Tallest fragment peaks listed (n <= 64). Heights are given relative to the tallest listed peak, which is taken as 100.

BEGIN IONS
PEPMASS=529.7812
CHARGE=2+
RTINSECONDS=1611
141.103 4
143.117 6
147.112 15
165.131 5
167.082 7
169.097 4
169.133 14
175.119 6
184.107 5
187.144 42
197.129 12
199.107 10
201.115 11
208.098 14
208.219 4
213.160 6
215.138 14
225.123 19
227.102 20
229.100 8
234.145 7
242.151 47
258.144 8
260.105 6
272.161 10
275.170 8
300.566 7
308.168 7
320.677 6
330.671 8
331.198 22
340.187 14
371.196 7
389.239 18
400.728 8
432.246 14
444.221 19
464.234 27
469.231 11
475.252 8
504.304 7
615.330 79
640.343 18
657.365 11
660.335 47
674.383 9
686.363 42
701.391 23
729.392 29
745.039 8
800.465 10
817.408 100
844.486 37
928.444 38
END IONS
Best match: LQMAPELEK [high]
Mods: none
Formula: C46H79N11O15S
Bonds covered: 5 of 8
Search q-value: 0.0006
Stretches of unproven order: L1-Q2, P5-E6, L7-E8
Peaks accounted for:
* 147.112 = y1
* 389.239 = y3
* 615.330 = y5
* 308.168 = y5^2
* 686.363 = y6
* 817.408 = y7
* 242.151 = b2
* 444.221 = b4
* 258.144 = y2-H2O
* 928.444 = y8-NH3
* 464.234 = y8-H2O^2
* 225.123 = b2-NH3
* 141.103 = int AP-CO
* 169.097 = int AP
* 199.107 = int PE-CO
* 227.102 = int PE
* 260.105 = int QM
* 340.187 = int PEL

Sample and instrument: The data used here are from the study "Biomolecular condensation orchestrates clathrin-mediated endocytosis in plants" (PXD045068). organism=Arabidopsis thaliana. PSB-D Arabidopsis cell suspension cultures expressing AtEH1-linker-TurboID; biotinylated proteins streptavidin-enriched and digested; LC-MS/MS on Q Exactive; Mascot search; enrichment scored against unrelated-bait TurboID datasets. Experimental condition: strain: PSB-D; material: cell suspension culture. Cleaved with trypsin. Spectrometer: Q Exactive.